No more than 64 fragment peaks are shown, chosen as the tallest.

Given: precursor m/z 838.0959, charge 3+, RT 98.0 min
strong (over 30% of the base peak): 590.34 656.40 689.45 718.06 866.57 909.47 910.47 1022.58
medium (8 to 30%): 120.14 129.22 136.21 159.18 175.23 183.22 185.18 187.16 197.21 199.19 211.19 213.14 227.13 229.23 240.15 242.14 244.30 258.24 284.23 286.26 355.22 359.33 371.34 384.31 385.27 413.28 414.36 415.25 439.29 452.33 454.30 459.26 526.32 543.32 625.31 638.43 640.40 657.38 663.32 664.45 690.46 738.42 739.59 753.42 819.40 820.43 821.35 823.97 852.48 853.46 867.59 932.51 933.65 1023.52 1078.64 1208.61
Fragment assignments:
ion	m/z
y8	909.47
b6	656.40
b8	866.57
y9	1022.58
y8 M+1	910.47
y5	590.34
y6	689.45
y13 2+	718.06
y7	852.48
y15 2+	823.97
y1	175.23
y11	1208.61
y4	459.26
y7 M+1	853.46
b7	753.42
b4	415.25
Y immonium	136.21
b6-H2O	638.43
b6 M+1	657.38
b5	543.32
b2	187.16
y9 M+1	1023.52
b8 M+1	867.59
a3	258.24
b5-NH3	526.32
b3	286.26
y6 M+1	690.46
a2	159.18
b10	1078.64
What it could be: {"ADVEKLPIPDPEGELGYVMNAVR": 0.99}
Modifications: none; Molecular formula: C111H178N28O36S; Intensity explained: 56%; Bond coverage: 16 of 22; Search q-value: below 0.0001; Order taken from the database: A1-D2, P9-D10, P11-E12, G13-E14, N20-V22

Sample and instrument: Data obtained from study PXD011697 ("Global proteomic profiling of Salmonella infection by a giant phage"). Organism(s): Salmonella phage SPN3US. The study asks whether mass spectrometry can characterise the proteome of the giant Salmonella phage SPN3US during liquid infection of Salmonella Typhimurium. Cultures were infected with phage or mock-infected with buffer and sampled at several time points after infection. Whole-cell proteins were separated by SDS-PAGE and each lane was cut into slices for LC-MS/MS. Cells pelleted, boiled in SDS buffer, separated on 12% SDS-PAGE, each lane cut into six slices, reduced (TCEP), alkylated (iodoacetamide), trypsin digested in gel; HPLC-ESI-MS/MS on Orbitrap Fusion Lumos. Recorded for this sample: material: cells; medium: M9CA medium with glucose. Digestion enzyme: trypsin. Acquisition instrument: Orbitrap Fusion Lumos. Expect fragment mass errors of up to 0.5 m/z.